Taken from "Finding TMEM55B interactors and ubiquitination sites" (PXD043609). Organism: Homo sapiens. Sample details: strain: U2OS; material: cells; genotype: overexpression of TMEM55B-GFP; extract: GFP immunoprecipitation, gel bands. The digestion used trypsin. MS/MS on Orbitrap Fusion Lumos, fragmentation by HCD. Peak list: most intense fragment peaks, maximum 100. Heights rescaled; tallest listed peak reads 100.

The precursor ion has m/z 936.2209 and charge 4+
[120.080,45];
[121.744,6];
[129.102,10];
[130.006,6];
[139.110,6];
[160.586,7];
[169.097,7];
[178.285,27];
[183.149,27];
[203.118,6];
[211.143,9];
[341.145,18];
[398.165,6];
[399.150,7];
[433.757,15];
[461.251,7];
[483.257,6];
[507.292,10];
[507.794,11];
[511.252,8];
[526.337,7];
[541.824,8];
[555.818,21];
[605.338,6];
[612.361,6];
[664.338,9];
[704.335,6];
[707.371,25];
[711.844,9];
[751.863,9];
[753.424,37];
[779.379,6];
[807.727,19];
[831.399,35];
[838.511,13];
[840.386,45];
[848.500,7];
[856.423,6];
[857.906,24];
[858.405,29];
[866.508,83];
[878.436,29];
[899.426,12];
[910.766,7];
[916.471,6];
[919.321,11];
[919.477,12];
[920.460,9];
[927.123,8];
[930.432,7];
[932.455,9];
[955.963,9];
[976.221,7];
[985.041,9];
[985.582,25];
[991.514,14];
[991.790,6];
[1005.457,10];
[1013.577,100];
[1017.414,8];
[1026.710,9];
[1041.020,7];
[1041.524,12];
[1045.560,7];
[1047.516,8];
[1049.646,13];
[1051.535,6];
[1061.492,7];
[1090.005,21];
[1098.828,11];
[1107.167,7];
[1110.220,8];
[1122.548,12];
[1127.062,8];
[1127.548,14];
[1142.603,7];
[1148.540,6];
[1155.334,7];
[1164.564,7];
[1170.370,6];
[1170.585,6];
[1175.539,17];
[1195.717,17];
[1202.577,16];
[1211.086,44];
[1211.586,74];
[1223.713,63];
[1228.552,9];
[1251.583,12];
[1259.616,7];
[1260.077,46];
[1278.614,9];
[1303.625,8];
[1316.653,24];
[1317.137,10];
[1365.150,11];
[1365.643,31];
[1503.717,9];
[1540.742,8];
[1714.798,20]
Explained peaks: 120.080 immonium F, 129.102 y1-18, 169.097 int. PA, 183.149 int. PI-28, 211.143 int. PI, 341.145 int. PAGD, 398.165 int. PAGDG, 433.757 b8^2+, 461.251 y3, 507.292 b9^2+, 507.794 b9^2+ isotope, 511.252 int. PAGDGL, 555.818 b10^2+, 612.361 b11^2+, 751.863 y14^2+, 753.424 b7, 831.399 y7, 838.511 a8, 840.386 y24^3+, 848.500 b8-18, 857.906 y16^2+, 858.405 y16^2+ isotope, 866.508 b8, 899.426 y17-98^2+, 932.455 y8, 955.963 y18-98^2+, 985.582 a9, 1013.577 b9, 1041.020 y20-98^2+, 1041.524 y20-98^2+ isotope, 1051.535 b31^3+, 1061.492 y9, 1090.005 y20^2+, 1175.539 y11, 1195.717 a11, 1211.086 y24-98^2+, 1211.586 y24-98^2+ isotope, 1223.713 b11, 1260.077 y24^2+, 1303.625 y12, 1365.150 y26^2+, 1365.643 y26^2+ isotope, 1714.798 y16
Hits:
1. ERPISLGIFPLPAGDGLLT[Phospho]PDAQKGGETPGSEQWK | firm
Chemical formula: C164H258N43O55P | Error: +2.5 ppm | Share of listed intensity explained: 65% | Cleavages seen: 15 of 34 | Species: Homo sapiens | Neutral mass: 3740.854 Da | Order not shown by the fragments: E1-G7, P12-D15, G16-T19, P20-D21, A22-Q23, P29-S31, Q33-K35